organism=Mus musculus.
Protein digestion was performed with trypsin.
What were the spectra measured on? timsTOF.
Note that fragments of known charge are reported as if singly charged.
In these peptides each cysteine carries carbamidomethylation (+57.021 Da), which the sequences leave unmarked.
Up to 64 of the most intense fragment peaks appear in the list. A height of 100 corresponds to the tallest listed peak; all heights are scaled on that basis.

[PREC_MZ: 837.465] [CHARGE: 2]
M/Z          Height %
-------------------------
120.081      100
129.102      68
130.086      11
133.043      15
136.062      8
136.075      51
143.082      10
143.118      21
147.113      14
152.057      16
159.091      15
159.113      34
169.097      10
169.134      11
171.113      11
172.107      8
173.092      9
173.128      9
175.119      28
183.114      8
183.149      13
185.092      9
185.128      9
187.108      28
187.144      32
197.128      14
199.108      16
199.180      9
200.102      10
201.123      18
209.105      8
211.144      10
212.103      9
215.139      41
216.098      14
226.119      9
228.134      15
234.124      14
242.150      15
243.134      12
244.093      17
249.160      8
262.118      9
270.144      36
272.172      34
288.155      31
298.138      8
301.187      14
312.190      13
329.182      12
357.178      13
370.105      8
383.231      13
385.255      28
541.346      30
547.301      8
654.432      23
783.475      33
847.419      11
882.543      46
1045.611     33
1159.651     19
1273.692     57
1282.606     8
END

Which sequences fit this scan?
SVTLNNYVQ(deam)LGVLPR
P(correct): 0.99

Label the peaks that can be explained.
1273.69: y(11) | 136.08: imm. Y | 882.54: y(8) | 215.14: internal TL | 270.14: b(3)-H2O | 272.17: y(2) | 159.11: a(2) | 1045.61: y(9) | 783.48: y(7) | 187.14: internal TL-CO | 288.16: b(3) | 541.35: y(5) | 385.26: y(3) | 175.12: y(1) | 187.11: b(2) | 654.43: y(6) | 143.12: internal LG-CO | 1159.65: y(10) | 201.12: internal VT | 228.13: internal LN | 197.13: internal TL-H2O | 183.15: internal LP-CO | 383.23: b(4)-H2O | 243.13: internal Q(deam)L | 329.18: internal TLN | 171.11: internal LG | 211.14: internal LP | 169.10: b(2)-H2O | 173.13: internal VT-CO | 183.11: internal VT-H2O

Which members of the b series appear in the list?
b2 and b3.

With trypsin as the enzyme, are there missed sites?
Missed cleavages: none.

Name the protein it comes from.
Chymotrypsin-like elastase family member 1 (Cela1, Q91X79), residues 128 to 142.